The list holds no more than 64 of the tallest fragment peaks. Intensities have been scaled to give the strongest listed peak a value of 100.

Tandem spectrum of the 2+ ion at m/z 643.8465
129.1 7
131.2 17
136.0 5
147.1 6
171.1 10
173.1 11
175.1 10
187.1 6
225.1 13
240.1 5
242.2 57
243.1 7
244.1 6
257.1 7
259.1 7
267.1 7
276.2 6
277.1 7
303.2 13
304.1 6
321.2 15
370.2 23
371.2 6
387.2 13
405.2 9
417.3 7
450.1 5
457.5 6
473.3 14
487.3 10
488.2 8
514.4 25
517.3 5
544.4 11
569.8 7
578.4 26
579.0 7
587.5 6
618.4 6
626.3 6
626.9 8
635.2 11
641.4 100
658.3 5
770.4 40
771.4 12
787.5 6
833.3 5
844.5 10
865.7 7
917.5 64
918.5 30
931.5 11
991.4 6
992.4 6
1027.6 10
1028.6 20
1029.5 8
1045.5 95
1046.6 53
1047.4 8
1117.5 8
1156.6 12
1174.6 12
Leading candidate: IQQFEPAGIGAR (very high, 99%)
Mods: none; Matched intensity: 70%; Backbone bonds with an ion: 9 of 11; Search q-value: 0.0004; Observed mass: 1285.678 Da
Identified fragments: 175.1: y1 | 225.1: b2-NH3 | 242.2: b2 | 303.2: y3 | 321.2: y7^2+ | 370.2: b3 | 371.2: b3 M+1 | 473.3: y5 | 514.4: y10-H2O^2+ | 517.3: b4 | 544.4: y6 | 578.4: y11-H2O^2+ | 587.5: y11^2+ | 618.4: a5 | 635.2: precursor-H2O^2+ | 641.4: y7 | 770.4: y8 | 771.4: y8 M+1 | 917.5: y9 | 918.5: y9 M+1 | 1027.6: y10-H2O | 1028.6: y10-NH3 | 1029.5: y10-NH3 M+1 | 1045.5: y10 | 1046.6: y10 M+1 | 1156.6: y11-NH3

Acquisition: Enzyme: trypsin. The spectra come from Orbitrap Fusion, and fragmentation was by HCD. Expect fragment mass errors of up to 0.5 m/z.